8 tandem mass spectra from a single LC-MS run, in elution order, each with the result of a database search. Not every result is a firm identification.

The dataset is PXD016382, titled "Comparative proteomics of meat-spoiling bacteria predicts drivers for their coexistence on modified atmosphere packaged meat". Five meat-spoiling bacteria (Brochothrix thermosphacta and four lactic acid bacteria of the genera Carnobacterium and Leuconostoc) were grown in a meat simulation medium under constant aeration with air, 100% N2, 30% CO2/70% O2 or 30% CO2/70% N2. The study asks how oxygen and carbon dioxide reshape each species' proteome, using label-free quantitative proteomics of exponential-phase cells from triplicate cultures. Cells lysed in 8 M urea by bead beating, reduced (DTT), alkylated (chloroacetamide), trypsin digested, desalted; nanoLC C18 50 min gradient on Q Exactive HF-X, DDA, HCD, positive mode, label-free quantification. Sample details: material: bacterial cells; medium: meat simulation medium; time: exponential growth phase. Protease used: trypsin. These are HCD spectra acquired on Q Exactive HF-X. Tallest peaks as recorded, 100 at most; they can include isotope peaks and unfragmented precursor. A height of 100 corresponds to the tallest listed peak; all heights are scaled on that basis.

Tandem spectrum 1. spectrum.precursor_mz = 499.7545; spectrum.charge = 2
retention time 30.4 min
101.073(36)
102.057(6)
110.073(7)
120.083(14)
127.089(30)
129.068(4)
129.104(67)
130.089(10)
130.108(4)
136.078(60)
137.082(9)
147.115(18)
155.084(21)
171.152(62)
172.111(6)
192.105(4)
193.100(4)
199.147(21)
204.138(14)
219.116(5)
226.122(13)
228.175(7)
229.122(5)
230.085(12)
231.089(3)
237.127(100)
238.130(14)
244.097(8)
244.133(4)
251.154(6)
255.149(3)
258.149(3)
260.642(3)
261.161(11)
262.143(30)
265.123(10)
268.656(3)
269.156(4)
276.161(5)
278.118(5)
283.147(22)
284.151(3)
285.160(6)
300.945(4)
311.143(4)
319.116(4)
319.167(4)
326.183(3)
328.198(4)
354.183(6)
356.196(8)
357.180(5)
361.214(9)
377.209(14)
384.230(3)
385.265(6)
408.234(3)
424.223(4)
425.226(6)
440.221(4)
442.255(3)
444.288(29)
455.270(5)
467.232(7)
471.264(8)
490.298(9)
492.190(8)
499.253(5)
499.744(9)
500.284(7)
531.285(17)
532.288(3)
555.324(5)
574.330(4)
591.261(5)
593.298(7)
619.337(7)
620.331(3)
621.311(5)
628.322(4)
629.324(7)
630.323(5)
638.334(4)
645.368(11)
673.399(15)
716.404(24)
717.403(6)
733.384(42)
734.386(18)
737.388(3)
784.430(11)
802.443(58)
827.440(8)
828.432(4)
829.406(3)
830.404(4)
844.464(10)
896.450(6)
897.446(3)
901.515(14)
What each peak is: 147.115 y1 +K; 276.161 y2 +E; 377.209 y3 +T; 490.298 y4 +L; 619.337 y5 +E; 733.384 y6 +N; 896.450 y7 +Y; 265.123 b2 +TY; 129.104 y1-18; 130.089 y1-17; 258.149 y2-18; 237.127 a2; 499.253 p^2+; 357.180 int NEL; 102.057 immonium E; 136.078 immonium Y; 130.108 y1-18 13C; 137.082 immonium Y 13C; 238.130 a2 13C; 734.386 y6 13C; 897.446 y7 13C
Sequence: TYNELTEK picked at isotope +1, probability 90%
Explained intensity: 35%
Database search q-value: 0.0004
Measured neutral mass: 997.494 Da (M+1 peak)

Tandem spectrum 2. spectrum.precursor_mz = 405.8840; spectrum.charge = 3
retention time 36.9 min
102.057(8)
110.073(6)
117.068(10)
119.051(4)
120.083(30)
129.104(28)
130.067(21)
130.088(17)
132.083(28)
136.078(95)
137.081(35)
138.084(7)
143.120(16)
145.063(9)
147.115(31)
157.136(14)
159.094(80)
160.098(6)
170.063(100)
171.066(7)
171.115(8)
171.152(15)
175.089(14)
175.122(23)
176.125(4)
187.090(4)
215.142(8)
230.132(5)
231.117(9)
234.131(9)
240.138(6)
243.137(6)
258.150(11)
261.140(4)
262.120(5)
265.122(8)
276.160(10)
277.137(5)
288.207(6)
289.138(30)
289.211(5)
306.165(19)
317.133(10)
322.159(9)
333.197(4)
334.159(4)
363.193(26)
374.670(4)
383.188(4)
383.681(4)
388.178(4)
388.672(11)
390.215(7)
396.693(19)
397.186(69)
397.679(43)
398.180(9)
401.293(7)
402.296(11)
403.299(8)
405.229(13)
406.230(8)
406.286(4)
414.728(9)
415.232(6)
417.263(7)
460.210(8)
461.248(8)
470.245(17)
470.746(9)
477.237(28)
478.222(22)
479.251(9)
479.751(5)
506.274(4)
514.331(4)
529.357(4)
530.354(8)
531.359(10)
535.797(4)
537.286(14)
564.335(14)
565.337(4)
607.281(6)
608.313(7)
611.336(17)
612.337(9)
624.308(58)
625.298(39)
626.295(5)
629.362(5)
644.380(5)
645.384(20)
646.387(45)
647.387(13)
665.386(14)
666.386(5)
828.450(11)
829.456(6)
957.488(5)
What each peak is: 175.122 y1 +R; 417.263 y3 +NK; 564.335 y4 +F; 665.386 y5 +T; 333.197 y5^2+; 828.450 y6 +Y; 414.728 y6^2+; 957.488 y7 +E; 479.251 y7^2+; 535.797 y8^2+ +L; 145.063 b2 +SG; 258.150 b3 +L; 470.245 y7-18^2+; 240.138 b3-18; 117.068 a2; 102.057 immonium E; 120.083 immonium F; 136.078 immonium Y; 176.125 y1 13C; 415.232 y6^2+ 13C; 470.746 y7-18^2+ 13C; 479.751 y7^2+ 13C; 565.337 y4 13C; 666.386 y5 13C; 829.456 y6 13C
Sequence: SGLEYTFNKR picked at isotope +1, probability 95%
Explained intensity: 22%
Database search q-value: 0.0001
Organism: Brochothrix thermosphacta
Measured neutral mass: 1214.630 Da (M+1 peak)

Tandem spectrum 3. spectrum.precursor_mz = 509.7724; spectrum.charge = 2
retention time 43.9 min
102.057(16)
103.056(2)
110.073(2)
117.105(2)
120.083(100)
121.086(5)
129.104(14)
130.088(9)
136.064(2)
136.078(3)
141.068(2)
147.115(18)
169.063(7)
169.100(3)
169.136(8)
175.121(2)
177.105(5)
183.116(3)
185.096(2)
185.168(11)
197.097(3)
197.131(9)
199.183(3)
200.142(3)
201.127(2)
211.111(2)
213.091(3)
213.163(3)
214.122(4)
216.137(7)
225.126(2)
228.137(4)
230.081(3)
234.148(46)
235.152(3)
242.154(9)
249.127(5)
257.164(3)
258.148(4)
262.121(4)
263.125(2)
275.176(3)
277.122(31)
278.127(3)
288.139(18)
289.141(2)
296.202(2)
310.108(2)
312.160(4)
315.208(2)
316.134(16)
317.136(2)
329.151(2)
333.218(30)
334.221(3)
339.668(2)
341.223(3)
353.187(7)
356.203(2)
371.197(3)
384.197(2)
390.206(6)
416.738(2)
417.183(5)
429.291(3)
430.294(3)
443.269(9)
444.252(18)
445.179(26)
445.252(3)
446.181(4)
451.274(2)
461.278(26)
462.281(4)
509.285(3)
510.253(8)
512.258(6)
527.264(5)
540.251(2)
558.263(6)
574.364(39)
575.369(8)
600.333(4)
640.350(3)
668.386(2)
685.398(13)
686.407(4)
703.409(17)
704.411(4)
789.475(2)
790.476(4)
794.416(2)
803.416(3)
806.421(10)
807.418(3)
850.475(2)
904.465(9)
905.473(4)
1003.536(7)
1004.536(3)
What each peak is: 147.115 y1 +K; 234.148 y2 +S; 333.218 y3 +V; 461.278 y4 +Q; 574.364 y5 +L; 703.409 y6 +E; 850.475 y7 +F; 169.063 b2 +(-18.01)-EG; 316.134 b3 +F; 445.179 b4 +E; 558.263 b5 +L; 129.104 y1-18; 130.088 y1-17; 216.137 y2-18; 315.208 y3-18; 443.269 y4-18; 444.252 y4-17; 685.398 y6-18; 416.738 y7-18^2+; 540.251 b5-18; 141.068 a2; 288.139 a3; 417.183 a4; 200.142 int QV-28; 228.137 int QV; 242.154 int LQ; 249.127 int FE-28; 277.122 int FE; 341.223 int LQV; 353.187 int ELQ-18; 371.197 int ELQ; 390.206 int FEL; 102.057 immonium E; 120.083 immonium F; 121.086 immonium F 13C; 235.152 y2 13C; 278.127 int FE 13C; 289.141 a3 13C; 317.136 b3 13C; 334.221 y3 13C; 445.252 y4-17 13C; 446.181 b4 13C; 462.281 y4 13C; 575.369 y5 13C; 686.407 y6-18 13C; 704.411 y6 13C
Sequence: (-18.01)-EGFELQVSK, probability 75%
Measured neutral mass: 1017.530 Da

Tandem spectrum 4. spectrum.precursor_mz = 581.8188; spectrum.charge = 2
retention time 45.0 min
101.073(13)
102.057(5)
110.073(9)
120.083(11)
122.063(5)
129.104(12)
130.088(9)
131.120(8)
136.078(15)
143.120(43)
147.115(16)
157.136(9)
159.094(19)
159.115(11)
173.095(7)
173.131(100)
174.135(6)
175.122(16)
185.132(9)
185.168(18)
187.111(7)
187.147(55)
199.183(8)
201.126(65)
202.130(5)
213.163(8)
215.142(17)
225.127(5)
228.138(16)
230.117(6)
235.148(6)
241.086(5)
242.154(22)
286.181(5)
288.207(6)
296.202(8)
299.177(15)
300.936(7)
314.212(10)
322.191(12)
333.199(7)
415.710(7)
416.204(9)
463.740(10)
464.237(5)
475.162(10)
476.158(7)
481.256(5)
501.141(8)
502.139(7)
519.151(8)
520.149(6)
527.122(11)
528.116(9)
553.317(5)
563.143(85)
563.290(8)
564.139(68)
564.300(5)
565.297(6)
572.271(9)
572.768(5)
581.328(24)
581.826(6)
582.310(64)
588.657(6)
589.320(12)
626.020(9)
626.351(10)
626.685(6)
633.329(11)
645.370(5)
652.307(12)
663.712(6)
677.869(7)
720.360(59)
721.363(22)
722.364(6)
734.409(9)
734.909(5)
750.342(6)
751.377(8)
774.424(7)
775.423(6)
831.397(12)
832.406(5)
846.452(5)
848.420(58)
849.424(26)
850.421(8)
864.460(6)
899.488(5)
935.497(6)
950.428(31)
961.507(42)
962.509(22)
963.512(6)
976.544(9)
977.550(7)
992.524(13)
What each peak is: 147.115 y1 +K; 652.307 y6; 751.377 y7 +V; 864.460 y8 +L; 935.497 y9 +A; 992.524 y10 +G; 228.138 b2 +(+57.02)-IG; 299.177 b3 +A; 129.104 y1-18; 130.088 y1-17; 187.111 y2-17; 846.452 y8-18; 143.120 a1; 102.057 immonium E
Sequence: (+57.02)-IGALVSMETGK, probability 40%
Measured neutral mass: 1161.623 Da

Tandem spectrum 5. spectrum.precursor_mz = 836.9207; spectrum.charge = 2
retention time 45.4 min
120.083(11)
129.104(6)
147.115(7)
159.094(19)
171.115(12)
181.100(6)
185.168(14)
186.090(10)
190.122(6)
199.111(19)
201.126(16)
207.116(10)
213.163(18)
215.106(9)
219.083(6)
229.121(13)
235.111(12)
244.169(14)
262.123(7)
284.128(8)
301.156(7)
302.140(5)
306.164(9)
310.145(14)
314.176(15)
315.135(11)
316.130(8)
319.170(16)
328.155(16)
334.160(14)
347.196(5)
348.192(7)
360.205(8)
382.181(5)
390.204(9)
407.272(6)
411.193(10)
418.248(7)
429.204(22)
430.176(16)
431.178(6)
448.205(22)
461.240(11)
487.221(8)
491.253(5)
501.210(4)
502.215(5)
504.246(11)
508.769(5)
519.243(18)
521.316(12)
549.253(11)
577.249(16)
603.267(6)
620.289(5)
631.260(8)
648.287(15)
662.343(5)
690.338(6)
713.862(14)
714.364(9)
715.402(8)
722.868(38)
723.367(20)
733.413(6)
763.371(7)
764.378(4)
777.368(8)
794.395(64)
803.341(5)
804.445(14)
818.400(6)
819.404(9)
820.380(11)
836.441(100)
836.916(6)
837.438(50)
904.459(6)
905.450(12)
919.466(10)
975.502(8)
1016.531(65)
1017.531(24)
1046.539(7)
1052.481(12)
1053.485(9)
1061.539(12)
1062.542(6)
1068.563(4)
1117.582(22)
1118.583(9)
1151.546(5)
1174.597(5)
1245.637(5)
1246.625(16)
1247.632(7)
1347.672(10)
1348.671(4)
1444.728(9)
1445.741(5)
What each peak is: 418.248 y4; 733.413 y6 +W(+15.99)I; 804.445 y7 +A; 1016.531 y9 +PD; 508.769 y9^2+; 1117.582 y10 +T; 1246.625 y11 +E; 1347.672 y12 +T; 1444.728 y13 +P; 722.868 y13^2+; 229.121 b2 +VE; 715.402 y6-18; 713.862 y13-18^2+; 201.126 a2; 284.128 int PDA; 310.145 int EPT-18; 328.155 int EPT; 429.204 int PTET; 159.094 immonium W; 714.364 y13-18^2+ 13C; 723.367 y13^2+ 13C; 1017.531 y9 13C; 1118.583 y10 13C; 1247.632 y11 13C; 1348.671 y12 13C; 1445.741 y13 13C
Sequence: VEPTETPDAW(+15.99)IVSGR, probability 75%
Measured neutral mass: 1671.827 Da

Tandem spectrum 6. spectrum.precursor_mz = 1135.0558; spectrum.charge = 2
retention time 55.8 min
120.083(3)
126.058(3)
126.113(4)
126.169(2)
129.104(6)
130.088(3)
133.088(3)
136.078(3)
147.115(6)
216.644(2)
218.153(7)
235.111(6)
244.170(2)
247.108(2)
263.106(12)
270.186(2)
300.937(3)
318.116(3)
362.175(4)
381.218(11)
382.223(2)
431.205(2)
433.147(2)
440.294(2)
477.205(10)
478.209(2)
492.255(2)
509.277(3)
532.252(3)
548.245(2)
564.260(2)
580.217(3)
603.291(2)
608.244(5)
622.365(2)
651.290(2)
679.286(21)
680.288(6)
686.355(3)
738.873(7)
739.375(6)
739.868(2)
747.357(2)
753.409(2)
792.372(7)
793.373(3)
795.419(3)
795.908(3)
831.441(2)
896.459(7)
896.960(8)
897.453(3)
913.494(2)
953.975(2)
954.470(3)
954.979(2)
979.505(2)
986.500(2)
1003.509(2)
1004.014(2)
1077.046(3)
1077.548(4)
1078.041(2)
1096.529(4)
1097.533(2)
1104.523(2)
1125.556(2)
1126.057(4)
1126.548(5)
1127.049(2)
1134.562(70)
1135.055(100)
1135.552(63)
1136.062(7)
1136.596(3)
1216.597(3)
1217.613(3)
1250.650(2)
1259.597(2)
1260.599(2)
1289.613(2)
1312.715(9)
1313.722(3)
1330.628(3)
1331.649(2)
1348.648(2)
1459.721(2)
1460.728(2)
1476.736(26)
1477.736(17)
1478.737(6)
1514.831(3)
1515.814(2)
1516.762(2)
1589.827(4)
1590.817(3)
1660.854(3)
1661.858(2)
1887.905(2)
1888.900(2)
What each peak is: 147.115 y1 +K; 218.153 y2 +A; 381.218 y3 +Y; 509.277 y4 +Q; 622.365 y5 +L; 753.409 y6 +M; 979.505 y8 +PE; 1476.736 y12; 738.873 y12^2+; 1589.827 y13 +L; 795.419 y13^2+; 1660.854 y14 +A; 896.459 y15^2+ +M; 953.975 y16^2+ +D; 1003.509 y17^2+ +V; 1077.046 y18^2+ +F; 263.106 b2 +DF; 362.175 b3 +V; 477.205 b4 +D; 608.244 b5 +M; 679.286 b6 +A; 792.372 b7 +L; 1289.613 b11; 1887.905 b16; 129.104 y1-18; 130.088 y1-17; 492.255 y4-17; 1459.721 y12-17; 235.111 a2; 651.290 a6; 1125.556 p-18^2+; 1134.562 p^2+; 318.116 int DMA; 431.205 int DMAL; 120.083 immonium F; 136.078 immonium Y; 382.223 y3 13C; 478.209 b4 13C; 680.288 b6 13C; 739.375 y12^2+ 13C; 793.373 b7 13C; 896.960 y15^2+ 13C; 954.470 y16^2+ 13C; 954.979 y16^2+ 13C2; 1004.014 y17^2+ 13C; 1077.548 y18^2+ 13C; 1078.041 y18^2+ 13C2; 1126.057 p-18^2+ 13C; 1126.548 p-18^2+ 13C2; 1127.049 p-18^2+ 13C3; 1135.055 p^2+ 13C; 1135.552 p^2+ 13C2; 1136.062 p^2+ 13C3; 1460.728 y12-17 13C; 1477.736 y12 13C; 1478.737 y12 13C2; 1590.817 y13 13C; 1661.858 y14 13C; 1888.900 b16 13C
Sequence: DFVDMALPEDRPEMLQYAK picked at isotope +1, probability 99%
Explained intensity: 83%
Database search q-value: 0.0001
Organism: Brochothrix thermosphacta
Measured neutral mass: 2268.097 Da (M+1 peak)

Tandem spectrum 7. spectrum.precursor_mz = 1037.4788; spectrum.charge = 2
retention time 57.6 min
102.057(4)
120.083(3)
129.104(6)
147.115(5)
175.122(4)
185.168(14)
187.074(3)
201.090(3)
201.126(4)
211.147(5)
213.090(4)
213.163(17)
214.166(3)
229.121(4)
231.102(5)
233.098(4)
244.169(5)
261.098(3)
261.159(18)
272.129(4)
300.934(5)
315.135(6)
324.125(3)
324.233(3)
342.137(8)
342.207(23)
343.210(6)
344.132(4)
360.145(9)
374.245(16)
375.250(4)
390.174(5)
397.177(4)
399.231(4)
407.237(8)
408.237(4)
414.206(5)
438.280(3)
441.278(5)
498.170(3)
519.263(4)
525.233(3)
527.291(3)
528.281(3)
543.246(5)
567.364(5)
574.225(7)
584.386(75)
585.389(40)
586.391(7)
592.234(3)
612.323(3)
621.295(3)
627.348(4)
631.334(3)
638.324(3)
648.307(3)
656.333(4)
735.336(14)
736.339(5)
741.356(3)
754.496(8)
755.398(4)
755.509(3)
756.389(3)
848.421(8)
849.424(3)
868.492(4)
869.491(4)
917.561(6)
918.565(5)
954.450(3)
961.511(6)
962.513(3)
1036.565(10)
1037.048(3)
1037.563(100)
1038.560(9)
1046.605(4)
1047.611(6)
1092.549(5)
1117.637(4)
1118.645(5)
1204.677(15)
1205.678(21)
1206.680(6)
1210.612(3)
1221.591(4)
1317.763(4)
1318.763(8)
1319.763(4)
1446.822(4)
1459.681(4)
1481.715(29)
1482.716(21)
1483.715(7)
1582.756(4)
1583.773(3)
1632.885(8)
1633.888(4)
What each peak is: 175.122 y1 +R; 519.263 y4 +SQE; 648.307 y5 +E; 735.336 y6 +S; 848.421 y7 +L; 961.511 y8 +L; 1092.549 y9 +M; 1221.591 y10 +E; 1481.715 y12 +PY; 741.356 y12^2+; 1582.756 y13 +T; 231.102 b2 +ET; 360.145 b3 +E; 592.234 b5 +MT; 213.090 b2-18; 342.137 b3-18; 574.225 b5-18; 102.057 a1; 390.174 int PYE; 736.339 y6 13C; 849.424 y7 13C; 962.513 y8 13C; 1482.716 y12 13C; 1483.715 y12 13C2; 1583.773 y13 13C
Sequence: ETEMTPYEMLLSESQER picked at isotope +1, probability 99%
Explained intensity: 22%
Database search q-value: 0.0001
Organism: Brochothrix thermosphacta
Measured neutral mass: 2072.943 Da (M+1 peak)

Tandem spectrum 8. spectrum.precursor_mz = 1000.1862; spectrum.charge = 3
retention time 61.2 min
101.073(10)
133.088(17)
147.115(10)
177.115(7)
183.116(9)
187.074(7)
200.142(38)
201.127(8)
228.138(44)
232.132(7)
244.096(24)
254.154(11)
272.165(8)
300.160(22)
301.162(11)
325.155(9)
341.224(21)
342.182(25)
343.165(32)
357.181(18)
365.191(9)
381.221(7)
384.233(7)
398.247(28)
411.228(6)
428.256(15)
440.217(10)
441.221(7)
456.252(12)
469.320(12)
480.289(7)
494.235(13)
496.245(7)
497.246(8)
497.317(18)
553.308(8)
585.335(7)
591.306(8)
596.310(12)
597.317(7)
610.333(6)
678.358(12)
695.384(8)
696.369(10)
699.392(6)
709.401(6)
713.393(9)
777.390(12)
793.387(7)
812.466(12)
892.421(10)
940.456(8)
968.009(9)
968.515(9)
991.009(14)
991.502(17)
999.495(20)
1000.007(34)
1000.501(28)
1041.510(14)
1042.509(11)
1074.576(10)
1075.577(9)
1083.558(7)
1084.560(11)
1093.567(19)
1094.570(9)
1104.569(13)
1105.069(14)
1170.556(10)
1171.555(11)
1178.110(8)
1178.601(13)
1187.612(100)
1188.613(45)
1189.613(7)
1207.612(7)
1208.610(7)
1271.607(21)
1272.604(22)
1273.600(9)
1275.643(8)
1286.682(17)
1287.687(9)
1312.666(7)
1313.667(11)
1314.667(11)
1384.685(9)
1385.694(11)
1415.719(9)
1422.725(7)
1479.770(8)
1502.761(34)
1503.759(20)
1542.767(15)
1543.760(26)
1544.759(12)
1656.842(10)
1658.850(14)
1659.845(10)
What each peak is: 147.115 y1 +K; 1093.567 y9; 1104.569 y19^2+; 1178.110 y20^2+ +F; 201.127 b2 +VT; 272.165 b3 +A; 183.116 b2-18; 254.154 b3-18; 440.217 b5-18; 101.073 immonium Q; 1094.570 y9 13C; 1105.069 y19^2+ 13C; 1178.601 y20^2+ 13C
Sequence: VTAADSVFPFAQAETAWLPNKTDIYN(+0.98)K, probability 45% / VTAADSVFPFAQAETAWLPN(+0.98)KTDIYNK, probability 35%
Positional isomers that this scan does not fully resolve.
Measured neutral mass: 2997.537 Da